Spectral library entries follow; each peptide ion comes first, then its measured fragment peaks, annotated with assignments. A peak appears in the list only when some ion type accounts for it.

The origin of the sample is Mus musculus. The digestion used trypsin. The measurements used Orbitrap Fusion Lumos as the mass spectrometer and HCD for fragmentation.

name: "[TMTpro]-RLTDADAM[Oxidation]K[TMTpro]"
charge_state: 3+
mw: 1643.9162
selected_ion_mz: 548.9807
m_z: [305.215,395.741,451.321,488.774,524.293,527.648,534.358,605.396,669.394,773.450,790.476,791.463,976.542,1047.581]
ab: [57,275,153,405,59,999,73,134,47,49,83,90,137,44]
ann: ["cleaved tag","b(4)(2+)","y(1)","b(6)(2+)","b(7)(2+)","p-64(3+)","y(2)-64","y(3)-64","y(3)","b(4)-17","b(4)","y(5)-64","b(6)","b(7)"]
Certainty: 0.99

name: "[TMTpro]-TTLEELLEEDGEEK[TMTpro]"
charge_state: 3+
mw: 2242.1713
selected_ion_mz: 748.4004
m_z: [102.055,215.139,241.082,243.134,259.093,305.214,406.262,451.320,507.310,562.353,580.363,620.395,709.405,766.429,878.480,881.456,991.564,1010.497,1104.646,1139.542,1233.693]
ab: [123,53,107,128,106,91,52,404,100,59,290,222,173,131,999,215,449,107,130,63,54]
ann: ["imm(E)","internal TL","internal EE-18","internal LE","internal EE","cleaved tag","b(1)","y(1)","b(2)","y(2)-18","y(2)","b(3)","y(3)","y(4)","b(5)","y(5)","b(6)","y(6)","b(7)","y(7)","b(8)"]
Certainty: 0.99

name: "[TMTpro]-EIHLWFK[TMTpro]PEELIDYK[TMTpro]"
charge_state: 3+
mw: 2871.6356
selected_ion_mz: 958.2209
m_z: [110.071,251.150,305.214,342.704,356.145,406.262,434.257,451.320,469.228,519.346,547.341,580.377,614.384,656.407,684.401,729.411,766.457,769.490,781.971,797.485,842.495,879.541,955.573,983.564,1130.636,1310.716]
ab: [99,114,509,138,117,145,948,471,118,140,659,115,862,295,999,482,134,165,400,730,201,94,215,307,367,510]
ann: ["imm(H)","internal IH","cleaved tag","b(3)(2+)","internal PEE","a(1)","b(1)","y(1)","internal PEEL","a(2)","b(2)","internal FK[TMTpro]","y(2)","a(3)","b(3)","y(3)","internal WFK[TMTpro]","a(4)","b(7)(2+)","b(4)","y(4)","internal LWFK[TMTpro]","y(5)","b(5)","b(6)","y(8)"]
Certainty: 0.99

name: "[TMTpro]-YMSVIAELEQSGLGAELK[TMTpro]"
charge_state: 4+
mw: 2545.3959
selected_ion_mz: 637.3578
m_z: [102.055,201.086,215.138,240.098,243.134,258.110,305.213,314.172,451.320,564.404,599.318,668.340,686.352,693.446,764.484,767.414,785.421,821.506,898.501,969.537,1098.581]
ab: [73,144,71,71,114,89,83,104,999,487,85,235,314,149,93,64,786,221,247,80,223]
ann: ["imm(E)","internal AE","internal EL-28","internal EQ-18","internal EL","internal EQ","cleaved tag","internal IAE","y(1)","y(2)","b(2)","b(3)-18","b(3)","y(3)","y(4)","b(4)-18","b(4)","y(5)","b(5)","b(6)","b(7)"]
Certainty: 0.99

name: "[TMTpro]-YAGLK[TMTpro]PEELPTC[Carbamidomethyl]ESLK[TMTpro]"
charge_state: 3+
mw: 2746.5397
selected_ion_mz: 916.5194
m_z: [305.215,440.284,451.320,468.278,539.318,564.404,571.365,596.338,651.437,674.451,681.427,684.410,709.421,748.934,780.483,805.477,805.978,940.508,1041.557,1138.612,1141.728,1606.838,1607.835]
ab: [641,187,994,569,369,302,634,296,441,143,152,209,343,786,208,471,574,207,145,999,294,227,252]
ann: ["cleaved tag","a(1)","y(1)","b(1)","b(2)","y(2)","b(5)(2+)","b(3)","y(3)","internal AGLK[TMTpro]","a(4)","b(7)(2+)","b(4)","b(8)(2+)","y(4)","b(9)(2+)","b(9)(2+) iso1","y(5)","y(6)","y(7)","b(5)","y(11)","y(11) iso1"]
Certainty: 0.99

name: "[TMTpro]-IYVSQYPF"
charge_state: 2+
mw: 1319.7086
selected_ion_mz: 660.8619
m_z: [101.071,120.081,136.076,166.086,216.098,233.129,261.123,263.139,305.214,390.303,418.298,426.202,553.372,581.362,652.435,680.430,749.452,767.463,867.527,877.510,895.521,1030.590,1058.585]
ab: [29,29,361,18,45,29,22,999,71,95,368,58,23,523,55,333,123,180,99,197,319,71,62]
ann: ["imm(Q)","imm(F)","imm(Y)","y(1)","internal SQ","internal YP-28","internal YP","y(2)","cleaved tag","a(1)","b(1)","y(3)","a(2)","b(2)","a(3)","b(3)","b(4)-18","b(4)","a(5)","b(5)-18","b(5)","a(6)","b(6)"]
Certainty: 0.99